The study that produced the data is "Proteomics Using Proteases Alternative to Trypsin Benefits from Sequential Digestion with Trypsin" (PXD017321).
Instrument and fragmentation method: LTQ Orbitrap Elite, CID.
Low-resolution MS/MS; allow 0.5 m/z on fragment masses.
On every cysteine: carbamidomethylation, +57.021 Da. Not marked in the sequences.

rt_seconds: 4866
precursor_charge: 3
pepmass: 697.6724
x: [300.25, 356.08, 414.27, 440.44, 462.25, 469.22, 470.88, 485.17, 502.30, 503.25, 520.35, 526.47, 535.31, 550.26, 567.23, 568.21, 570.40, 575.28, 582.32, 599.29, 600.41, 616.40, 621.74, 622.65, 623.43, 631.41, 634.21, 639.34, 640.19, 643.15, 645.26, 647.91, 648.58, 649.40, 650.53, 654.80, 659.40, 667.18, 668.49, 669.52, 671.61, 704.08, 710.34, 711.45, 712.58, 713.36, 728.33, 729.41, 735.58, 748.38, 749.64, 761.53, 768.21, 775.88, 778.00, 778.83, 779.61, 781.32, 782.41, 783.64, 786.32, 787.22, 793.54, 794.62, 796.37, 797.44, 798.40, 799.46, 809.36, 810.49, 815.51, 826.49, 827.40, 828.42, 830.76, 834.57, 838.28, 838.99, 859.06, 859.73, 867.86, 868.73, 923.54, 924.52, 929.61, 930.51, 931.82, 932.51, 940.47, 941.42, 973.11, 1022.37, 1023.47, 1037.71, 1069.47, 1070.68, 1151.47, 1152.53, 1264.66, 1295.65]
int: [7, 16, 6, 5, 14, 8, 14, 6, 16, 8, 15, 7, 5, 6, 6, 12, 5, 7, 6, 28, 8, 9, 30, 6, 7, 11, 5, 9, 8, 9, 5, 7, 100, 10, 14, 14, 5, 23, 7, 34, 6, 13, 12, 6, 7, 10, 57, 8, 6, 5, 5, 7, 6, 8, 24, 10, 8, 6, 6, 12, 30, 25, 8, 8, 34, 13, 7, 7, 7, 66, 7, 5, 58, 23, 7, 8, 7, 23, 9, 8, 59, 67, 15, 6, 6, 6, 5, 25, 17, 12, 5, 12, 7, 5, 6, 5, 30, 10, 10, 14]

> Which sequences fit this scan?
{"[Acetyl]-SVKYFEPEEIVEHNNSK": "99%"}

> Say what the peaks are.
462.25	y4
599.29	y5 +H
728.33	y6 +E
827.40	y7 +V
940.47	y8 +I
470.88	y8(2+)
1069.47	y9 +E
535.31	y9(2+)
1295.65	y11 +PE
648.58	y11(2+)
786.32	y13(2+) +FE
867.86	y14(2+) +Y
621.74	y15(3+) +K
654.80	y16(3+) +V
520.35	b4
796.37	b6 +FE
1022.37	b8 +PE
1151.47	b9 +E
1264.66	b10 +I
815.51	b13(2+) +VEH
929.61	b15(2+) +NN
710.34	y6-18
809.36	y7-18
859.06	y14-18(2+)
502.30	b4-18
639.34	a5 or y11-18(2+)
600.41	y5 13C
711.45	y6-18 13C
729.41	y6 13C
797.44	b6 13C
828.42	y7 13C
941.42	y8 13C
1023.47	b8 13C
1152.53	b9 13C

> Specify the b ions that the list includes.
b4, b6, b8, b9, b10, b13 and b15.

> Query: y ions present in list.
y4, y5, y6, y7, y8, y9, y11, y13, y14, y15 and y16.

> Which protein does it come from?
Probable cytochrome b5 1 (SPBC29A10.16c, O94391), residues 2 to 18.

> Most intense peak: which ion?
Ion y11(2+) is the peak at m/z 648.58: the last 11 residues (PEEIVEHNNSK), charge 2+.